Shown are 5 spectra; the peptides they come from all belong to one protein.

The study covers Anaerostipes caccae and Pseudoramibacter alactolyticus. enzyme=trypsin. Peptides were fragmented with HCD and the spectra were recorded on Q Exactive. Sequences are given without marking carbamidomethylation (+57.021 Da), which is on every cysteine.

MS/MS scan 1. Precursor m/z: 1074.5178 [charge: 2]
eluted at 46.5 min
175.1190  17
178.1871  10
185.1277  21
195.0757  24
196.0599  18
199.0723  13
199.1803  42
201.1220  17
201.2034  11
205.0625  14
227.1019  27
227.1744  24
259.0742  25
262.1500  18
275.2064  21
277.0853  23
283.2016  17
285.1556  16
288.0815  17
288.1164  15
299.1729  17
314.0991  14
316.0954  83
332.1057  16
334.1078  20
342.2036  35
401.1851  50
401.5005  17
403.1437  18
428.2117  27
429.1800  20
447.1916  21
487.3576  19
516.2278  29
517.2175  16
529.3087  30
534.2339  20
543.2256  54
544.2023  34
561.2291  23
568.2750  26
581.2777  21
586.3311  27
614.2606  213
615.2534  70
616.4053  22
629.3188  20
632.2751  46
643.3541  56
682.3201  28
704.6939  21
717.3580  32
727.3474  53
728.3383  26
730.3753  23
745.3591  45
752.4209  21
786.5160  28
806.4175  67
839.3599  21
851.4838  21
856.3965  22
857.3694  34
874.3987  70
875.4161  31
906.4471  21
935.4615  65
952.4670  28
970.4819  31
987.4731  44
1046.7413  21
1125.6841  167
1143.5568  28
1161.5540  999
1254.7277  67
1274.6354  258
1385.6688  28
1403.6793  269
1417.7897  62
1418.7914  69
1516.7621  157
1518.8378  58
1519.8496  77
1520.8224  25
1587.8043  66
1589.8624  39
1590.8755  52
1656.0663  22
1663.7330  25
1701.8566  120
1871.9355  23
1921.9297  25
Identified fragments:
175.12,y1
185.13,int(AL)
201.12,int(LS)
205.06,int(M[Oxidation]G)
227.10,int(PE)
259.07,b2-H2O
262.15,y2
277.09,b2
285.16,int(GLN)
299.17,int(LNA)
316.10,b3-H2O
334.11,b3
428.21,int(NALE)
429.18,b4-H2O
447.19,b4
529.31,y5
543.23,b5-H2O
544.20,b5-NH3
561.23,b5
568.28,b6-CH4SO
581.28,y11++
586.33,y6
614.26,b6-H2O
615.25,b6-NH3
629.32,y12-NH3++
632.28,b6
643.35,y7
717.36,a7
727.35,b7-H2O
728.34,b7-NH3
745.36,b7
806.42,y8
856.40,b8-H2O
857.37,b8-NH3
874.40,b8
935.46,y9
987.47,b9
1143.56,y11-H2O
1161.55,y11
1274.64,y12
1385.67,y13-H2O
1403.68,y13
1516.76,y14
1587.80,y15
1701.86,y16
1871.94,y18
Hits:
  EM[Oxidation]GLNALEIPEEYGGPGLSR (99%)

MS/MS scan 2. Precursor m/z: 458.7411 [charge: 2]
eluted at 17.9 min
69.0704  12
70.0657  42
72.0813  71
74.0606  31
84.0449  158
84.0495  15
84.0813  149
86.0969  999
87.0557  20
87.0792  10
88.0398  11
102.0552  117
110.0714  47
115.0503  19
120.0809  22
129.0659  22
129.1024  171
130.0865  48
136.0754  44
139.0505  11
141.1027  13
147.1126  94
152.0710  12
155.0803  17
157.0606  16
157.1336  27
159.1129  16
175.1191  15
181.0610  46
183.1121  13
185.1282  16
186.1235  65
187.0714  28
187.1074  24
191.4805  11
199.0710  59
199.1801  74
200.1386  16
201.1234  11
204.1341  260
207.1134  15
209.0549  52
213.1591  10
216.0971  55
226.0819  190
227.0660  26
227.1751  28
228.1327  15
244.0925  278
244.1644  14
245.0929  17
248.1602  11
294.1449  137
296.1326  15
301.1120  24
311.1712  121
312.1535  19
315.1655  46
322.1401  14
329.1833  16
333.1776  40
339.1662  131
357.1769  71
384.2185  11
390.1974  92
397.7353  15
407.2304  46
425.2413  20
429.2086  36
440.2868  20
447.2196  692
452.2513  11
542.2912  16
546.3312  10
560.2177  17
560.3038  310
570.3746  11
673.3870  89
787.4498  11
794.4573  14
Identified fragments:
84.04,imm. E-H2O
84.08,imm. K-NH3
86.10,imm. L/I
87.06,imm. N
102.06,a1
115.05,int(GG)
129.10,y1-H2O
130.09,y1-NH3
147.11,y1
186.12,y2-H2O
187.07,int(GE)
187.11,y2-NH3
199.18,int(LL-CO)
200.14,int(NL-CO)
204.13,y2
216.10,a2
226.08,b2-H2O
227.07,b2-NH3
227.18,int(LL)
228.13,int(NL)
244.09,b2
301.11,int(GGEG)
315.17,y3-H2O
329.18,a3
333.18,y3
339.17,b3-H2O
357.18,b3
390.20,y4
429.21,y5-H2O
447.22,y5
452.25,b4-H2O
542.29,y6-H2O
560.30,y6
673.39,y7
Hits:
  ENLLGGEGK (99%)

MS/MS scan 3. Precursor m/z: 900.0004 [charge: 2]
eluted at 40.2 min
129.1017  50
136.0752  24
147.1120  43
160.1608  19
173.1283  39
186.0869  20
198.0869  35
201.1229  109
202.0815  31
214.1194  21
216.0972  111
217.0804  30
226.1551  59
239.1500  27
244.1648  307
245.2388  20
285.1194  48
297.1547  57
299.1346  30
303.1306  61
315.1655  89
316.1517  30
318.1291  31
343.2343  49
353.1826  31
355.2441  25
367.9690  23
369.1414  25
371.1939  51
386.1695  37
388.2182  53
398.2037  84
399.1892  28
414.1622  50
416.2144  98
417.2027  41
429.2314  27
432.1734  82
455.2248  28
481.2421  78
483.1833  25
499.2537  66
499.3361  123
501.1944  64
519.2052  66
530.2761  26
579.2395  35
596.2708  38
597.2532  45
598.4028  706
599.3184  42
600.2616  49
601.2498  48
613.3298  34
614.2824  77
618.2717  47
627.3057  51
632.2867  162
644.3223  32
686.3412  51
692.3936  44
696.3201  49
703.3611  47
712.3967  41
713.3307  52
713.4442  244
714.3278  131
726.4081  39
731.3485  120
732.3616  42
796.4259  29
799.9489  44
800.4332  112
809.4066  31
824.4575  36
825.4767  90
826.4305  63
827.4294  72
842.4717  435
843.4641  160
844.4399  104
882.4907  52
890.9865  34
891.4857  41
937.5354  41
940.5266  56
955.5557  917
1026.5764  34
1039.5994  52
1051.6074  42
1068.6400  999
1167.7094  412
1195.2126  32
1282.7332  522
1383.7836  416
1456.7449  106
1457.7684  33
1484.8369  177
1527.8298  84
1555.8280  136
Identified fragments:
129.10,y1-H2O
147.11,y1
173.13,a2
198.09,int(NT-H2O)
201.12,b2
202.08,int(SN)
216.10,int(NT)
217.08,int(TD)
226.16,y2-H2O
244.16,y2
285.12,int(SNT-H2O)
297.15,b3-H2O
303.13,int(SNT)
315.17,b3
316.15,int(TDV)
318.13,int(TTD)
343.23,y3
355.24,int(VRV)
388.22,a4
398.20,b4-H2O
399.19,b4-NH3
416.21,b4
429.23,int(TDVI)
432.17,int(NTTD)
499.25,b5-H2O
499.34,y4
598.40,y5
614.28,b6-H2O
632.29,b6
692.39,y12++
703.36,a7
714.33,b7-NH3
731.35,b7
799.95,y14++
824.46,y7-H2O
826.43,b8-H2O
842.47,y7
843.46,y15++
844.44,b8
890.99,precursor-H2O++
891.49,precursor-NH3++
937.54,y8-H2O
955.56,y8
1051.61,y9-NH3
1068.64,y9
1167.71,y10
1282.73,y11
1383.78,y12
1484.84,y13
1527.83,a14
1555.83,b14
Hits:
  LSNTTDVILEDVRVPK (99%)

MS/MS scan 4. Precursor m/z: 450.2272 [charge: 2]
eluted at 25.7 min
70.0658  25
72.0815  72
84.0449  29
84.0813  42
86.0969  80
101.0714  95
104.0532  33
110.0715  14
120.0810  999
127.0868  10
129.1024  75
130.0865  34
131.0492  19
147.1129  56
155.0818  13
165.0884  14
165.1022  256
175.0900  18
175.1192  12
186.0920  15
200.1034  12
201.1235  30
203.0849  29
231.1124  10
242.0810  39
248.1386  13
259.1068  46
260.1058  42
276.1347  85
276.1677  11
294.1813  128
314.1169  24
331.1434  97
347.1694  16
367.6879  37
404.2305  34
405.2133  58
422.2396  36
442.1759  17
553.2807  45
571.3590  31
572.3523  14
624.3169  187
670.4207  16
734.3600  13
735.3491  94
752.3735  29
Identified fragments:
84.04,imm. Q-NH3
84.08,imm. K-NH3
101.07,imm. Q
104.05,imm. M
120.08,imm. F
129.10,y1-H2O
130.09,y1-NH3
147.11,y1
175.09,int(AM-CO)
200.10,int(QA)
203.08,int(AM)
248.14,a2
259.11,b2-NH3
260.11,int(MQ)
276.13,b2
294.18,y2
331.14,int(QAM)
347.17,b3
404.23,y3-H2O
405.21,y3-NH3
422.24,y3
553.28,y4
624.32,y5
735.35,y6-NH3
752.37,y6
Hits:
  FQAMQFK (99%)

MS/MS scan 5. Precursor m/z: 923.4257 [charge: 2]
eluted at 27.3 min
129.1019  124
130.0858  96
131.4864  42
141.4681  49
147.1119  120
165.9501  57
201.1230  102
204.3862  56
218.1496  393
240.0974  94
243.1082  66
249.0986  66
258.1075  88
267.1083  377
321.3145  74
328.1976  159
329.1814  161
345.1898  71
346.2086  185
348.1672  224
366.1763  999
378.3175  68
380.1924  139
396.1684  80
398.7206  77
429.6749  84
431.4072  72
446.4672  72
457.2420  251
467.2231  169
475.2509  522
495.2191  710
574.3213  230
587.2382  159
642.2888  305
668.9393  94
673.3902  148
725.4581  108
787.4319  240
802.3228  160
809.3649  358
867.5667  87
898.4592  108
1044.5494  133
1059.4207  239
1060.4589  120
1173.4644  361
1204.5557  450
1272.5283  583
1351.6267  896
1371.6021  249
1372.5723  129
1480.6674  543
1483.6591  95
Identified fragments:
129.10,y1-H2O
130.09,y1-NH3
147.11,y1
201.12,a2
218.15,y2
240.10,int(EQ-H2O)
243.11,int(QN)
249.10,int(HE-H2O)
258.11,int(EQ)
267.11,int(HE)
328.20,y3-H2O
329.18,y3-NH3
346.21,y3
348.17,b3-H2O
366.18,b3
380.19,int(IHE)
457.24,y4-H2O
467.22,a4
475.25,y4
495.22,b4
574.32,y5
587.24,b9++
642.29,b5
673.39,y6
787.43,y7
802.32,b6
809.36,y13++
898.46,y8-NH3
1044.55,y9
1059.42,b8
1173.46,b9
1204.56,y10
1272.53,b10
1351.63,y11
1371.60,b11
1480.67,y12
Hits:
  DIHEFCEQNVVEQAK (99%)

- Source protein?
  Acyl-CoA dehydrogenase, C-terminal domain protein (HMP0721_1528, E6MHP3, Pseudoramibacter alactolyticus).

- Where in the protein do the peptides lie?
  DIHEFCEQNVVEQAK (15-29), EMGLNALEIPEEYGGPGLSR (47-66), LSNTTDVILEDVRVPK (205-220), ENLLGGEGK (221-229), FQAMQFK (277-283).

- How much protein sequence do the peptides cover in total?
  Coverage: 67 of 380 residues, 18%.